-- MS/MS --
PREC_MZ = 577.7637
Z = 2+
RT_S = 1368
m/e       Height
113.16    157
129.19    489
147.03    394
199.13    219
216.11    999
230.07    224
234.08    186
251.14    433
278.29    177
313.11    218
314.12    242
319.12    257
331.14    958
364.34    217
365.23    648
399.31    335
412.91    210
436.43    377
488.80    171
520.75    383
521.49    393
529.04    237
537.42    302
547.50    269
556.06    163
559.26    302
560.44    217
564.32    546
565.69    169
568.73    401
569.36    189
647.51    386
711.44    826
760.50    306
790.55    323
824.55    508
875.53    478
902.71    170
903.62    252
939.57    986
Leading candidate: TNDLM[Oxidation]QASMK
Match confidence: 0.99
Mods: oxidation on M5; Molecular formula: C45H79N13O18S2; Mass error: +1.8 ppm; Explained intensity: 58%; Cleavages seen: 8 of 9; Species: Methylorubrum extorquens
Fragment assignments:
216.11 → b2
939.57 → y8
331.14 → b3
711.44 → y6
365.23 → y3
564.32 → y5
824.55 → y7
129.19 → y1-18
568.73 → precursor-18(2+)
147.03 → y1
436.43 → y4
790.55 → b7
314.12 → b3-17
199.13 → b2-17
313.11 → b3-18
412.91 → y7(2+)
278.29 → y2

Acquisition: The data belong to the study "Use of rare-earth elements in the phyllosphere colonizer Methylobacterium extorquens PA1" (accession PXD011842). Sample from Methylorubrum extorquens PA1. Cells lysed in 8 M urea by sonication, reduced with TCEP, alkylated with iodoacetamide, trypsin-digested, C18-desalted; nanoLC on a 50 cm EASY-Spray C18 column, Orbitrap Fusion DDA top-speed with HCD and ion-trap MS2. Experimental condition: strain: PA1; material: bacterial cells. Proteins were digested with trypsin. Instrument: Orbitrap Fusion (fragmentation by HCD). Fragment m/z values are accurate only to about 0.5.